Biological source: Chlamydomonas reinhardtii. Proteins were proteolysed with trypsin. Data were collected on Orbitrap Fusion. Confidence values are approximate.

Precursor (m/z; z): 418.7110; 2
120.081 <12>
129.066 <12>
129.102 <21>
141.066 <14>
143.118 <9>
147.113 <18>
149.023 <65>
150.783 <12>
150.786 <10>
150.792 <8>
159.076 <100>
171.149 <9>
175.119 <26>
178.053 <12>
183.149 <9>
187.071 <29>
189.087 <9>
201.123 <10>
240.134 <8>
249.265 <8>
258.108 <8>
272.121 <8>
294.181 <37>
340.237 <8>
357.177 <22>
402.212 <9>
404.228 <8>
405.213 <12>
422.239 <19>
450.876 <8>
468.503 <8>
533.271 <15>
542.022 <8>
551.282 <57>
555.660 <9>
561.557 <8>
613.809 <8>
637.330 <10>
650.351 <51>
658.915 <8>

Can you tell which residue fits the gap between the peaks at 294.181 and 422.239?
Observed 128.058, residue mass 128.059, matched to glutamine (Q).

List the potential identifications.
#1 DAVEQFK (99%)

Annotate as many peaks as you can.
immonium F = 120.081, y(1)-18 = 129.102, y(1) = 147.113, a(2) = 159.076, b(2) = 187.071, internal EQ = 258.108, y(2) = 294.181, internal VEQ = 357.177, y(3)-18 = 404.228, y(3)-17 = 405.213, y(3) = 422.239, y(4)-18 = 533.271, y(4) = 551.282, y(5) = 650.351

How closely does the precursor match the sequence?
The theoretical value, m/z 418.7111, yields a relative error of -0.2 ppm.

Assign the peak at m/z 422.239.
The peak at m/z 422.239 is y(3): the last 3 residues (QFK), charge 1+.

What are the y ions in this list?
y1, y2, y3, y4 and y5.